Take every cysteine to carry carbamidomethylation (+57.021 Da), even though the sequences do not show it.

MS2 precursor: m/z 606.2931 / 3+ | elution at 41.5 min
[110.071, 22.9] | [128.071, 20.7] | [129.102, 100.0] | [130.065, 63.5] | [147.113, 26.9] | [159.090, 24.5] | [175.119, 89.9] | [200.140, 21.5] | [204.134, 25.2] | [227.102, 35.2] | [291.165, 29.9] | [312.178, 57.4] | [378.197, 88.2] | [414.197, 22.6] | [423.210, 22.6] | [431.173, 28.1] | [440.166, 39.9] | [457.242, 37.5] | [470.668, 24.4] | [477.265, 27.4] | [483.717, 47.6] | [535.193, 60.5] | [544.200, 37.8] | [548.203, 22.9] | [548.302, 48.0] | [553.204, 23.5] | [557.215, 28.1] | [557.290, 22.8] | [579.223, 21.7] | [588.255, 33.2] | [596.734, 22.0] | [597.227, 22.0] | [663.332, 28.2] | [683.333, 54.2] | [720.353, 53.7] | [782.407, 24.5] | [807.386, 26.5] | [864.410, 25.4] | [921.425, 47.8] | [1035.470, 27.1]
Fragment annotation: 147.113 (y1 +K), 204.134 (y2 +G), 291.165 (y3 +S), 378.197 (y4 +S), 477.265 (y5 +V), 548.302 (y6 +A), 663.332 (y7 +D), 720.353 (y8 +G), 807.386 (y9 +S), 864.410 (y10 +G), 921.425 (y11 +G), 1035.470 (y12 +N), 200.140 (b2 +AK), 457.242 (b4 +QE), 683.333 (b6 +PE), 782.407 (b7 +V), 129.102 (y1-H2O)
Top candidate: AKQEPEVNGGSGDAVSSGK - very strong, 99%
Elemental formula: C73H121N23O31
Theoretical neutral mass: 1815.8599 Da
Bonds covered: 15 of 18
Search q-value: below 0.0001
Protein match: Nuclear autoantigenic sperm protein (Nasp, Q99MD9)
Location: 721-739
Order not shown by the fragments: A1-K2, Q3-E4, P5-E6

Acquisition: Material from Mus musculus was analysed. Digested with trypsin. The measurements used Orbitrap Exploris 480 as the mass spectrometer and HCD for fragmentation.